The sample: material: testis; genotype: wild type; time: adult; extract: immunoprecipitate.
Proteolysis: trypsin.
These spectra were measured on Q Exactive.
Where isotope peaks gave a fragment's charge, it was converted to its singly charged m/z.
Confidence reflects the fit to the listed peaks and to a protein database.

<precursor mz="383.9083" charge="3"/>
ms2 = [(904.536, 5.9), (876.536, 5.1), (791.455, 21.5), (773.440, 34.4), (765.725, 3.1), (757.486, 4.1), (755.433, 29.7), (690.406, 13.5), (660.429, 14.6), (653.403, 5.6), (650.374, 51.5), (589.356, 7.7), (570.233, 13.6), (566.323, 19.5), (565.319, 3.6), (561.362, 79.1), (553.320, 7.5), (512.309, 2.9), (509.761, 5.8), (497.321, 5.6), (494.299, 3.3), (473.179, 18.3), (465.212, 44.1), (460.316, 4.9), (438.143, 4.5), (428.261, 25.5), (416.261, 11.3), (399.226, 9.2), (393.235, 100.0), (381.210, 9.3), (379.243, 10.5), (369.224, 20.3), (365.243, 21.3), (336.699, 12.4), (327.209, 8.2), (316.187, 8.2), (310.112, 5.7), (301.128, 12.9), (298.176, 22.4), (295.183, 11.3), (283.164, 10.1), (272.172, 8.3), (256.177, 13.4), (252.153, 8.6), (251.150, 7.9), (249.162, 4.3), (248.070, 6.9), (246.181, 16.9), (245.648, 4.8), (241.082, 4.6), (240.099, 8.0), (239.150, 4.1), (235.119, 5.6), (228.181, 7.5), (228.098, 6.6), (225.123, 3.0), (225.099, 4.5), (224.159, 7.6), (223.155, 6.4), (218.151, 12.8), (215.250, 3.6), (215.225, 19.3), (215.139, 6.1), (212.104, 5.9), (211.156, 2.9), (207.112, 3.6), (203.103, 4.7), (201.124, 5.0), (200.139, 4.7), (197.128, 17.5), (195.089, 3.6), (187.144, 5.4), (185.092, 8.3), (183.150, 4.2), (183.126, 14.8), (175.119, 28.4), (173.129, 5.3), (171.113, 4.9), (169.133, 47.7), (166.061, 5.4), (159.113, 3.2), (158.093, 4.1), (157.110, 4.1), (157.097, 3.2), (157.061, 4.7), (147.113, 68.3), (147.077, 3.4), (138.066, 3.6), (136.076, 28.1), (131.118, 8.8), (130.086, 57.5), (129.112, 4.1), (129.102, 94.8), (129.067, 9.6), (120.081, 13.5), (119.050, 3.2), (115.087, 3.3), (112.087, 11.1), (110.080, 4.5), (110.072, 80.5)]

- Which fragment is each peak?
  y_1 +K (147.113), y_2 +V (246.181), y_4 +TL (460.316), y_5 +T (561.362), y_6 +V (660.429), y_7 +P (757.486), y_7++ (379.243), b_2 +RV (256.177), b_3 +H (393.235), b_4++ +P (245.648), b_5 +V (589.356), b_5++ (295.183), b_6 +T (690.406), b_7 +T (791.455), b_8 +L (904.536), y_1-H2O (129.102), y_1-NH3 (130.086), y_8-H2O (876.536), b_2-NH3 (239.150), b_2-NH3++ (120.081), b_6-H2O++ (336.699), b_7-H2O (773.440), a_1 (129.112), a_2 (228.181), a_3 (365.243), internal PV-CO (169.133), internal VT-CO (173.129), internal TT-H2O (185.092), internal TL-CO (187.144), internal PV (197.128), internal VT (201.124), internal TT (203.103), internal TL (215.139), internal HP (235.119), internal PVT (298.176), internal TTL (316.187), internal PVTT (399.226), internal PVTTL (512.309), imm(H) (110.072), imm(R-NH3) (112.087)

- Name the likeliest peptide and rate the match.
  RVHPVTTLVK 99%

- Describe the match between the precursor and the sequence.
  The calculated m/z is 383.9083, so the error is +0.1 ppm.

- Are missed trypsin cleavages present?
  The enzyme failed to cut after R1, giving a count of 1.

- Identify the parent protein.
  L-lactate dehydrogenase C chain (Ldhc, P00342), residues 269 to 278.

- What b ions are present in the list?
  b2, b3, b4, b5, b6, b7 and b8.